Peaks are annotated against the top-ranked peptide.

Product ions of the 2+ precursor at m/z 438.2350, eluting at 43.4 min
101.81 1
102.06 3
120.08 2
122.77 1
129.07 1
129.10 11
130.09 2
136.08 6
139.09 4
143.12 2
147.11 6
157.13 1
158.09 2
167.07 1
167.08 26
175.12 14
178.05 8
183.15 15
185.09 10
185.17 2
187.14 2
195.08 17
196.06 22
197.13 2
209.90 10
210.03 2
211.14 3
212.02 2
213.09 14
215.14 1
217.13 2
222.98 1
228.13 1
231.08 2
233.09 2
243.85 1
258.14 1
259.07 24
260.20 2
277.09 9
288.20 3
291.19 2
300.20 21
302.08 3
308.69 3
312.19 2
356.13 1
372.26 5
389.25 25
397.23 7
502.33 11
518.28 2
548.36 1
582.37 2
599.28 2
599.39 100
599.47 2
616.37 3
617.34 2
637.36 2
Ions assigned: y1 +R (175.12) | y2 +I (288.20) | y3 +T (389.25) | y4 +I (502.33) | y5 +P (599.39) | y5^2+ (300.20) | b2 +EM[+15.9949] (277.09) | y1-NH3 (158.09) | y5-NH3 (582.37) | y5-H2O^2+ (291.19) | b2-CH4SO (213.09) | b2-H2O (259.07) | b3-H2O (356.13) | a1 (102.06) | internal PI-CO (183.15) | internal IT-CO (187.14) | internal IT-H2O (197.13) | internal PI (211.14) | internal IT (215.14) | internal PIT (312.19)
Suggested sequence: EM[+15.9949]PITIR (99%)
Chemical formula: C37H66N10O12S | Theoretical neutral mass: 874.4582 Da | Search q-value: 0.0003 | Species: Liquorilactobacillus hordei | Stretches of unproven order: E1-M2

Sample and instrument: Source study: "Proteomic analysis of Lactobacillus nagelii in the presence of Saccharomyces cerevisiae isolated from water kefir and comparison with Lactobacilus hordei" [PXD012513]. Protease: trypsin. Instrument: Q Exactive HF (fragmentation by HCD).